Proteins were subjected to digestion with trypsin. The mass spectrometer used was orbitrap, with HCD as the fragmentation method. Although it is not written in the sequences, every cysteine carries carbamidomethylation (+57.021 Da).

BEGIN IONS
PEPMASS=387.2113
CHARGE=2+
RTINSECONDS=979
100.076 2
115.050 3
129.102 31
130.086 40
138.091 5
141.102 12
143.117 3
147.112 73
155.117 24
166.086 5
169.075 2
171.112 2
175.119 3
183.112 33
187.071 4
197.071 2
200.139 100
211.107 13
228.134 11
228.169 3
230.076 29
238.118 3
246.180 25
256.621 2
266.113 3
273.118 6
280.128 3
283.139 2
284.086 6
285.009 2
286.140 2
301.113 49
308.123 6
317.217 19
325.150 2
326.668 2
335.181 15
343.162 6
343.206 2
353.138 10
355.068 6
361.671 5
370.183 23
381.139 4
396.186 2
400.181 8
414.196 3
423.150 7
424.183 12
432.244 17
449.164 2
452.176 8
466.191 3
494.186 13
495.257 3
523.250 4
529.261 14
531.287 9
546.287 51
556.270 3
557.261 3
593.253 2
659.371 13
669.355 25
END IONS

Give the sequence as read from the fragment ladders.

A neutral mass of 772.408 Da follows from the precursor at m/z 387.2113 with charge 2+.

Stepping through the y ions from the C-terminus, beginning from water plus a proton (19.018):
y1 147.112: +128.094 = K
y2 246.180: +99.068 = V
y3 317.217: +71.037 = A
y4 432.244: +115.027 = D
y5 546.287: +114.043 = N
y6 659.371: +113.084 = L/I
Whole peptide (MH+) minus the last y ion: 114.04 = N

Result: NLNDAVK, 772.408 Da (calculated). The steps do not tell L from I, so the letters chosen there are not shown by the ladders.

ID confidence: 0.99
Annotation: y1-H2O 129.10; y1-NH3 130.09; internal AV-CO 143.12; y1 147.11; internal AV 171.11; internal DA 187.07; a2 200.14; b2-NH3 211.11; b2 228.13; y2-H2O 228.17; internal ND 230.08; y2 246.18; internal DAV 286.14; internal NDA 301.11; y3 317.22; b3-NH3 325.15; internal LND 343.16; internal NDAV 400.18; internal LNDA 414.20; y4 432.24; y5-NH3 529.26; y5 546.29; y6 659.37